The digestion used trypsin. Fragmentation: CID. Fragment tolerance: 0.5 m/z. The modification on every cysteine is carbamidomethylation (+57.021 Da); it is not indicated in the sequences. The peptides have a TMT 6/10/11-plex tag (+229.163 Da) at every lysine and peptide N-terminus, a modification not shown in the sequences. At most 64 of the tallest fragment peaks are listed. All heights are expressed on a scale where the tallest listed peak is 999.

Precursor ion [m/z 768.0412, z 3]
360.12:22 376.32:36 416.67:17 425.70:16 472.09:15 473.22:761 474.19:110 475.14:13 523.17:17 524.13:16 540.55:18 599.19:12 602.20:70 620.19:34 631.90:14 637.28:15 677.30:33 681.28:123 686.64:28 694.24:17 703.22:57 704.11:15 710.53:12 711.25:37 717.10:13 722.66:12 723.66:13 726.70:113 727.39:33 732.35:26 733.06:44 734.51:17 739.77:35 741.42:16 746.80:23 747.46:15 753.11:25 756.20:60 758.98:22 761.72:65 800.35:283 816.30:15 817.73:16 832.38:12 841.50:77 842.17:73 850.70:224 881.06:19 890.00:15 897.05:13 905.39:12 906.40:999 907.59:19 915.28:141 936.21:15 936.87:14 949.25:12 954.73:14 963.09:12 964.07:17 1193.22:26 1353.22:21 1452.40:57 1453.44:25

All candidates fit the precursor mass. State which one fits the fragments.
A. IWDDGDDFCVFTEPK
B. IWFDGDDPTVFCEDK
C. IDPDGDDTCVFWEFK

A. Match counts for b and y ions: 14 for A, 5 for B and 4 for C.

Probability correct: 0.99
Interpreted peaks: 376.32 -> y1, 473.22 -> y2, 474.19 -> y2 M+1, 602.20 -> y3, 703.22 -> y4, 704.11 -> y4 M+1, 726.70 -> b10 2+, 800.35 -> b11 2+, 850.70 -> b12 2+, 906.40 -> b13-H2O 2+, 915.28 -> b13 2+, 1193.22 -> b8, 1353.22 -> b9, 1452.40 -> b10, 1453.44 -> b10 M+1